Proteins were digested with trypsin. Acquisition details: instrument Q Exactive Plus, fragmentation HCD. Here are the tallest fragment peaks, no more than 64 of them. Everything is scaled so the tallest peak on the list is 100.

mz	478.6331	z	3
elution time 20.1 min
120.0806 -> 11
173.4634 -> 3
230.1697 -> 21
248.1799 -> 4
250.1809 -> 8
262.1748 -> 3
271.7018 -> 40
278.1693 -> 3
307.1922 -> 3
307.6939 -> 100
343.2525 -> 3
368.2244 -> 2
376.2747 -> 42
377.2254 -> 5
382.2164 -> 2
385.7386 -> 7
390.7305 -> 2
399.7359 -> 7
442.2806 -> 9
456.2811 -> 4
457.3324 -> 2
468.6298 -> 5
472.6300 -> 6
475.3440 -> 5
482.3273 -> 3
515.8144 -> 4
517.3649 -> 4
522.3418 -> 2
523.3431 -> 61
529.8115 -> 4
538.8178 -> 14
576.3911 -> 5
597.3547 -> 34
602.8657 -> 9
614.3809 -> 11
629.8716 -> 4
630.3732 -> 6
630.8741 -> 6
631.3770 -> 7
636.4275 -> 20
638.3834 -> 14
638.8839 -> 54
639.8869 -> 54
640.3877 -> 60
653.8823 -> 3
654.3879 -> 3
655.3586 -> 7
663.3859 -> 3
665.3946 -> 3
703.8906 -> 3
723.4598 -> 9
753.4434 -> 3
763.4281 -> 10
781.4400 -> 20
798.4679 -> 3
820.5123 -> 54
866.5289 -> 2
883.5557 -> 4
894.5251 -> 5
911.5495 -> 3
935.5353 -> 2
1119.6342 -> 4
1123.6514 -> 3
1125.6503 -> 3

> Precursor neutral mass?
1432.877 Da, where the mass equals 3 times (m/z − 1.00728).

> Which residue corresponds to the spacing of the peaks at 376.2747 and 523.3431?
The spacing comes out at 147.0684. That corresponds to phenylalanine (F), residue mass 147.0684.

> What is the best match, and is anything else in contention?
[+229.1629]-LRDPSLFK[+229.1629], probability 99%

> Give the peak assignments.
y1 = 376.2747; y2 = 523.3431; y2(2+) = 262.1748; y3 = 636.4275; y4 = 723.4598; y5 = 820.5123; y6 = 935.5353; b1 = 343.2525; b2(2+) = 250.1809; b3 = 614.3809; b3(2+) = 307.6939; b5 = 798.4679; b5(2+) = 399.7359; b6 = 911.5495; b6(2+) = 456.2811; b7(2+) = 529.8115; b2-NH3 = 482.3273; b3-NH3 = 597.3547; b5-NH3 = 781.4400; b5-H2O(2+) = 390.7305; b6-NH3 = 894.5251; a6 = 883.5557; parent-H2O(3+) = 472.6300; Imm-F = 120.0806; cleaved tag = 230.1697

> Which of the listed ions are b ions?
b1, b2, b3, b5, b6 and b7.

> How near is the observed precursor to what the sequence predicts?
The expected m/z is 478.6342, making the error -2.3 ppm.